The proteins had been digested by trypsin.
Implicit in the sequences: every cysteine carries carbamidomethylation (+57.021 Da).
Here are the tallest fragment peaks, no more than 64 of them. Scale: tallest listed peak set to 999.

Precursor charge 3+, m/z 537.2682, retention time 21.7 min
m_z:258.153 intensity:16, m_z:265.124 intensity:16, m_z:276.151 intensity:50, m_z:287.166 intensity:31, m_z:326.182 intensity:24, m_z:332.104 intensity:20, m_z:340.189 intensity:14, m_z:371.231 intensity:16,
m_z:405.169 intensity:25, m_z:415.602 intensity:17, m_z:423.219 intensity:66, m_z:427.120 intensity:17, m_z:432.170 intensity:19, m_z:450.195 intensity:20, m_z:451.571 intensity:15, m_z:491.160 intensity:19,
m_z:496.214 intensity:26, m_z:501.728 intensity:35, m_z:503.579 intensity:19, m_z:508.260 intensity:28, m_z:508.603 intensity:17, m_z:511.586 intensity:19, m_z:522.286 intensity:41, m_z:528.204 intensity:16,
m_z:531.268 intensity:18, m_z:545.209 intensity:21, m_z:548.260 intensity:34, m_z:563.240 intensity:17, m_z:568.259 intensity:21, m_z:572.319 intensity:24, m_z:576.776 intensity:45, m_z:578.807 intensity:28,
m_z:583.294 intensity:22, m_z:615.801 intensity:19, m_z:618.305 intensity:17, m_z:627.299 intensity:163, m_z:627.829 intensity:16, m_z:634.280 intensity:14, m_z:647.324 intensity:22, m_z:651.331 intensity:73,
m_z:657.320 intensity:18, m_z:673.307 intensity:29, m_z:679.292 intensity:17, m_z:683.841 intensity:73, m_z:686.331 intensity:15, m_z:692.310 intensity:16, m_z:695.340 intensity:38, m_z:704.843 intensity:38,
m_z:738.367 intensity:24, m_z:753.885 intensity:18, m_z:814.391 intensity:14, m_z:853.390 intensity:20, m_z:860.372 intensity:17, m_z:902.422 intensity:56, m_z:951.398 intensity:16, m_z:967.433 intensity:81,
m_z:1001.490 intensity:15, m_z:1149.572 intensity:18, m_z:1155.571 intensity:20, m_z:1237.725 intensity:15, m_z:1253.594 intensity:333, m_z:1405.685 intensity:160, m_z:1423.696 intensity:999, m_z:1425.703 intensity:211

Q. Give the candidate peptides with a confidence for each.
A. {"SVGLTGKNDSEVFEK": "99%"}

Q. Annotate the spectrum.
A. [(1423.696, "y13"), (1253.594, "y11"), (627.299, "y11++"), (1405.685, "y13-H2O"), (967.433, "y8"), (651.331, "y5"), (683.841, "y12++"), (423.219, "y3"), (276.151, "y2"), (576.776, "y10++"), (522.286, "y4"), (548.260, "y9++"), (508.260, "y14+++"), (738.367, "y6"), (568.259, "y10-NH3++"), (332.104, "internal-DSE"), (853.390, "y7"), (531.268, "parent-H2O+++"), (618.305, "y11-H2O++")]